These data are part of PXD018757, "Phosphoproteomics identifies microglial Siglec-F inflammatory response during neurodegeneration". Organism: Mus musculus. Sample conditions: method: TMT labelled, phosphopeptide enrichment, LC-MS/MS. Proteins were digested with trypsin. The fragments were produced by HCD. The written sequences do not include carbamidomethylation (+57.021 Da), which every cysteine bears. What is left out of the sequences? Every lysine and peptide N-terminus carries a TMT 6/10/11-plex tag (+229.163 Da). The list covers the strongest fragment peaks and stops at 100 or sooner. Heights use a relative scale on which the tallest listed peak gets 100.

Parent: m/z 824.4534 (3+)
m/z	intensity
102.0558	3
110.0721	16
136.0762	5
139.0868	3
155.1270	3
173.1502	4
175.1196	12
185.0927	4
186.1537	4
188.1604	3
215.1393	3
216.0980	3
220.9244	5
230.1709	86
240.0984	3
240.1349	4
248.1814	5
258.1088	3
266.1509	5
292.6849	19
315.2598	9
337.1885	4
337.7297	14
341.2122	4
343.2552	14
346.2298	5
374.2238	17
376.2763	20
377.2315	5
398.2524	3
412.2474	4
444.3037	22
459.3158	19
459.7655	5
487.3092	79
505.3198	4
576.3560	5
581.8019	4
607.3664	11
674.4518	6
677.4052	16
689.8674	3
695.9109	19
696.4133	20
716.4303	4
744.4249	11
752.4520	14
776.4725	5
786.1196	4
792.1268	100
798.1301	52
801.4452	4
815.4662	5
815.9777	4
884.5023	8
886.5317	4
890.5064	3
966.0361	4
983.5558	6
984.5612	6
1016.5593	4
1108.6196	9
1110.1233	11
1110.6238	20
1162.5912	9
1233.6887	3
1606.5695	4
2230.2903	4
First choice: LTYHGLS(+79.97)PCKVTAEK
How sure: confident, 98%
Modified residues: phosphorylation on S7
Molecular formula: C99[13C]12H183N23[15N]3O32PS
Theoretical neutral mass: 2470.3264 Da
Precursor error: +4.9 ppm
Explained intensity: 46%
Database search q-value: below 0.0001
From protein: E3 ubiquitin-protein ligase RNF14 (Rnf14, Q9JI90)
Order not shown by the fragments: L6-S7, P8-K10
Assigned peaks: imm(E) at 102.0558 | imm(H) at 110.0721 | imm(Y) at 136.0762 | tag ion at 230.1709 | a1 at 315.2598 | b1 at 343.2552 | y1 at 376.2763 | b2 at 444.3037 | y2-18 at 487.3092 | y2 at 505.3198 | y3 at 576.3560 | b3 at 607.3664 | y4 at 677.4052 | y8^2 at 695.9109 | y8^2 13C at 696.4133 | a4 at 716.4303 | b4 at 744.4249 | y5 at 776.4725 | b5 at 801.4452 | internal-PCKVT at 815.4662 | b7-98 at 983.5558 | b7-98 13C at 984.5612